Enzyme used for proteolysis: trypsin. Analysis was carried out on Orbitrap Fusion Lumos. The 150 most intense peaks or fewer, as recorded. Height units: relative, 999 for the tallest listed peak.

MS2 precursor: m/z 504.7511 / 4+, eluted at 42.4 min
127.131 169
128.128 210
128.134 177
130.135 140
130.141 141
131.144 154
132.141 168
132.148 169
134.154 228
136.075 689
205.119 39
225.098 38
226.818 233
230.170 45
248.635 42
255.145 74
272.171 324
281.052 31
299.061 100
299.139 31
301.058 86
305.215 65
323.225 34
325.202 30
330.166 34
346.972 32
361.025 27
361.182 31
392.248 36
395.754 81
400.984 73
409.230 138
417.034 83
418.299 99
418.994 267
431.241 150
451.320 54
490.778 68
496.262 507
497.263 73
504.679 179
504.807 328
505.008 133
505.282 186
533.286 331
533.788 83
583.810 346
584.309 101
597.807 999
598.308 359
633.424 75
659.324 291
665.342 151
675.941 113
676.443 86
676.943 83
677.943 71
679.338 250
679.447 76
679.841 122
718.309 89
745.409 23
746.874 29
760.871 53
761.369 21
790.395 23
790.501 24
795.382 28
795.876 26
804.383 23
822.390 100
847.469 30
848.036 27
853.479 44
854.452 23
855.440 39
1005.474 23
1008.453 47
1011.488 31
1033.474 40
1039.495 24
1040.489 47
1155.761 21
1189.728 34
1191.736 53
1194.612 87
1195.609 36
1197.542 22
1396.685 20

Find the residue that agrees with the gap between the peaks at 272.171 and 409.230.
Here the gap is 137.059, a match for histidine (H) with its residue mass of 137.059.

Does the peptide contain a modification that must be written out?
Yes, the peptide has a TMTpro tag on the N-terminus.

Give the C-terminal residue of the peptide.
Arginine (R).

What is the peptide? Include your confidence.
(tmtpro)-ERSPSFGEYYSHPR (confidence 99%)

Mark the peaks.
272.17 is y2, 409.23 is y3, 205.12 is y3++, 496.26 is y4, 248.64 is y4++, 659.32 is y5, 330.17 is y5++, 822.39 is y6, 1008.45 is y8, 431.24 is b5++, 533.29 is b7++, 1194.61 is b8, 597.81 is b8++, 679.34 is b9++, 760.87 is b10++, 804.38 is b11++, 255.15 is y2-NH3, 795.38 is b11-H2O++, 225.10 is internal-SH, 136.08 is Imm-Y, 305.22 is tag ion, 127.13 is reporter ion, 128.13 is reporter ion, 128.13 is reporter ion, 130.14 is reporter ion, 130.14 is reporter ion, 131.14 is reporter ion, 132.14 is reporter ion, 132.15 is reporter ion, 134.15 is reporter ion, 497.26 is y4 M+1, 533.79 is b7++ M+1, 598.31 is b8++ M+1, 679.84 is b9++ M+1, 761.37 is b10++ M+1, 1195.61 is b8 M+1

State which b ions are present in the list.
b5, b7, b8, b9, b10 and b11.

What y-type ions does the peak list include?
y2, y3, y4, y5, y6 and y8.